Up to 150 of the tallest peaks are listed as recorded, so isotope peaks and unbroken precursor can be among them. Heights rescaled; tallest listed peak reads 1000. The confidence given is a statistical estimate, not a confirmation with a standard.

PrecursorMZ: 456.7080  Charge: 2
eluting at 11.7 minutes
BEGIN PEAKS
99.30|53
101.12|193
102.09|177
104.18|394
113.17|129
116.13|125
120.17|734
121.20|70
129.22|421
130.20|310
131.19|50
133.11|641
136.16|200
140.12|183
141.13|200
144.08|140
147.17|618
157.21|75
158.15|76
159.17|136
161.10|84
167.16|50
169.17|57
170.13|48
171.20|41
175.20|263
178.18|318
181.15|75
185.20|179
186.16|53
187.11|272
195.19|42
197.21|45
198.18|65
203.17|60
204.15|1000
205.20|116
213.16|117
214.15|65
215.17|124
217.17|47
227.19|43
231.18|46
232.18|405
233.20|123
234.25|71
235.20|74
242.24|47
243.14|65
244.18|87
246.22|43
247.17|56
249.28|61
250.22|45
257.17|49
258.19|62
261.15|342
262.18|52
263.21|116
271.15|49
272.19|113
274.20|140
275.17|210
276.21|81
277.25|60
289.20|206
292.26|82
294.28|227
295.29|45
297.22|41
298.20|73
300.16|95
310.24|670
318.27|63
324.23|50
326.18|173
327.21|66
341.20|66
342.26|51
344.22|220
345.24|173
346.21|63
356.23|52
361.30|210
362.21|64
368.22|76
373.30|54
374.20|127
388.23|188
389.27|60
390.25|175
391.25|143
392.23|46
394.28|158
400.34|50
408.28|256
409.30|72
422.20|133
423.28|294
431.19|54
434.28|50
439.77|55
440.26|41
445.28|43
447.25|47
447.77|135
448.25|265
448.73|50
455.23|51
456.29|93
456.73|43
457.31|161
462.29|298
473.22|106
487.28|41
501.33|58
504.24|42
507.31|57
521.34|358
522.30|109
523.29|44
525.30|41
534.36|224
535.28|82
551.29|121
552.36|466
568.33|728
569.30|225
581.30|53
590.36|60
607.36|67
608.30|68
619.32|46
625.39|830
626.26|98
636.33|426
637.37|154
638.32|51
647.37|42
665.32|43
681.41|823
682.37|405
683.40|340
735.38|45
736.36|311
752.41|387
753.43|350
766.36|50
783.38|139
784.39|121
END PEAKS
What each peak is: 147.17 y(1)+, 294.28 y(2)+, 408.28 y(3)+, 568.33 y(4)+, 681.41 y(5)+, 752.41 y(6)+, 232.18 b(2)+, 345.24 b(3)+, 619.32 b(5)+, 766.36 b(6)+, 129.22 y(1)-H2O+, 390.25 y(3)-H2O+, 551.29 y(4)-NH3+, 735.38 y(6)-NH3+, 487.28 b(4)-H2O+, 133.11 a(1)+, 204.15 a(2)+, 447.77 prec-H2O++, 120.17 F immonium, 409.30 y(3)+ 13C, 569.30 y(4)+ 13C, 682.37 y(5)+ 13C
Matches:
* C(cam)ALC(cam)NFK - 99%
Modified residues: carbamidomethylation on C1 and carbamidomethylation on C4; Error: +2.3 ppm; Backbone bonds with an ion: 6 of 6; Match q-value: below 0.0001; Measured neutral mass: 911.401 Da; Order taken from the database: none

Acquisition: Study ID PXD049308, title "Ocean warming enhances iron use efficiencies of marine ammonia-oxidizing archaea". Taxonomy: Nitrosopumilus maritimus SCM1. Recorded for this sample: strain: SCM1; material: whole cells; medium: trace metal clean medium with 1 mM ammonia. Proteolysis was carried out with trypsin. The instrument in this experiment was Orbitrap Fusion. Low-resolution MS/MS; allow 0.5 m/z on fragment masses.